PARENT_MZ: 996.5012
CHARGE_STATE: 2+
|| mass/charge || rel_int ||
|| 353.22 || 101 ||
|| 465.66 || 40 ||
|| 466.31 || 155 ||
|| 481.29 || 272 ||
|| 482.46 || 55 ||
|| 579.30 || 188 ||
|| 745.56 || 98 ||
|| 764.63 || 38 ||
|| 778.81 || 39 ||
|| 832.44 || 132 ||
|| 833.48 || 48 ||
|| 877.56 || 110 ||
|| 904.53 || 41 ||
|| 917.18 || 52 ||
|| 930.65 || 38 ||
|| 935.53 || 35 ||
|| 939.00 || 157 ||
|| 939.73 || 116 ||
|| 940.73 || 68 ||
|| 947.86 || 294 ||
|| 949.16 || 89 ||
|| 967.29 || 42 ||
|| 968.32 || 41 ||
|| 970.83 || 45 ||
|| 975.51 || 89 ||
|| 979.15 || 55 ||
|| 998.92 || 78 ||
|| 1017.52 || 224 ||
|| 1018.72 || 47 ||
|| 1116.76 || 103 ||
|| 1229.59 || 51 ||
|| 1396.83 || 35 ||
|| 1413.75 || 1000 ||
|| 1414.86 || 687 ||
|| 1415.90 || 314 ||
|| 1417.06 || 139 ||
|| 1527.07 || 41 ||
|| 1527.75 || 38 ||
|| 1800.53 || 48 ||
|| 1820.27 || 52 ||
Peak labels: {"1413.75": "y14", "1414.86": "y14 M+1", "947.86": "p-H3PO4²⁺", "481.29": "b5-H3PO4", "1017.52": "y10", "579.30": "b5", "466.31": "b4", "832.44": "y8", "877.56": "b9-H3PO4", "1116.76": "y11", "353.22": "b3", "745.56": "y7", "975.51": "b9", "482.46": "b5-H3PO4 M+1", "833.48": "y8 M+1", "1527.07": "y15", "1396.83": "y14-NH3"}
Match: S(ph)GQLLPSLVNASGPLM(ox)GVR, probability 0.99
Theoretical neutral mass: 1990.9911 Da; Bond coverage: 7 of 18; Neutral mass: 1990.988 Da

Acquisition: Species: Arabidopsis thaliana. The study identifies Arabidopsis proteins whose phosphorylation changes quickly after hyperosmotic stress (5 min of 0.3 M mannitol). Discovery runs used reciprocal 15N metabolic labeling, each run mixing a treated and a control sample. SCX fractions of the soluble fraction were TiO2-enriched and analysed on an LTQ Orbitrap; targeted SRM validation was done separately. Seedlings grown in liquid culture 10 d with 14N or 15N nitrogen; mixed 1:1 (treated/control); soluble proteins methanol/chloroform precipitated, trypsin digested, SCX fractionated, TiO2 phosphopeptide enrichment, LC-MS/MS on LTQ Orbitrap. Sample conditions: strain: Columbia-0; genotype: wild type; time: 10 d growth, 5 min treatment; medium: modified Murashige and Skoog liquid medium with 1% sucrose; extract: soluble fraction, phosphopeptides enriched by TiO2; fraction: SCX fraction 3. MS instrument: LTQ Orbitrap. Fragments were measured at unit resolution, so match them within 0.5 m/z.